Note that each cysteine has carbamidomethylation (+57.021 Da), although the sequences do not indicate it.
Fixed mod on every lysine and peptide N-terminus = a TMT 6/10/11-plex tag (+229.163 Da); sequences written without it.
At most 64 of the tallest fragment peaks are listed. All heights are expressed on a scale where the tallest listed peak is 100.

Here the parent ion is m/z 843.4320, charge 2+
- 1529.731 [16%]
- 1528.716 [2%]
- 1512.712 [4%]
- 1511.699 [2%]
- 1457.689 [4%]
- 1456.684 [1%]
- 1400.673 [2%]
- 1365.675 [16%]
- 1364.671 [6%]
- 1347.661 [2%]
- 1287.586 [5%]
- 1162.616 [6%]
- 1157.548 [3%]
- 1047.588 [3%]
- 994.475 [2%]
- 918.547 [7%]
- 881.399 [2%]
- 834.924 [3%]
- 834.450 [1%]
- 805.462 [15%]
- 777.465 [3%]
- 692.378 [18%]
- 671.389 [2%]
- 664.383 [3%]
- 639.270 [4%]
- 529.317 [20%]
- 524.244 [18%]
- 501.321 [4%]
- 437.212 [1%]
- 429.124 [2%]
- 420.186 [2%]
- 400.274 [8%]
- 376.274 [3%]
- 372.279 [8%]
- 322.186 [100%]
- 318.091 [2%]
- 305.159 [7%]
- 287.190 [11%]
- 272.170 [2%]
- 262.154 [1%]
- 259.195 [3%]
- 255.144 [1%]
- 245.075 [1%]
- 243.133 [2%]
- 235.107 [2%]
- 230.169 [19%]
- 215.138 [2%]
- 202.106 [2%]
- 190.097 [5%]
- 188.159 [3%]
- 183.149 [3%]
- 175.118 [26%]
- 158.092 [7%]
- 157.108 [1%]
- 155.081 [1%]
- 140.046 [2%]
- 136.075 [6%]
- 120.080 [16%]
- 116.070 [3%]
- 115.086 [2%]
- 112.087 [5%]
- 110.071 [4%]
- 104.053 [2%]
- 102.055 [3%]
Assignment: GIEYLLEDSDFR, 99%
Modified residues: only the fixed ones
Formula: C73[13C]4H117N16[15N]O25
Explained intensity: 79%
Cleavages seen: 11 of 11
Protein match: Glycosyl hydrolase family 13 catalytic domain-containing protein (NEMVEDRAFT_v1g122234, A7SL23)
Protein's organism: Nematostella vectensis
Annotated peaks:
175.118 y1
322.186 y2
437.212 y3
524.244 y4
639.270 y5
881.399 y7
994.475 y8
1157.548 y9
287.190 b1
400.274 b2
529.317 b3
692.378 b4
805.462 b5
918.547 b6
1047.588 b7
1162.616 b8
1364.671 b10
157.108 y1-H2O
158.092 y1-NH3
305.159 y2-NH3
420.186 y3-NH3
259.195 a1
372.279 a2
501.321 a3
664.383 a4
777.465 a5
834.924 precursor-NH3^2
215.138 int IE-CO
243.133 int IE
245.075 int ED
318.091 int DSD
102.055 immonium E
112.087 immonium R-NH3
120.080 immonium F
136.075 immonium Y
230.169 cleaved tag

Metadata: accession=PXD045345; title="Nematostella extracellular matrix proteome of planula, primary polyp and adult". Sampled organism(s): Nematostella vectensis. Experimental condition: material: decellularized mesoglea (extracellular matrix). Protease used: trypsin. The spectra were recorded on Q Exactive.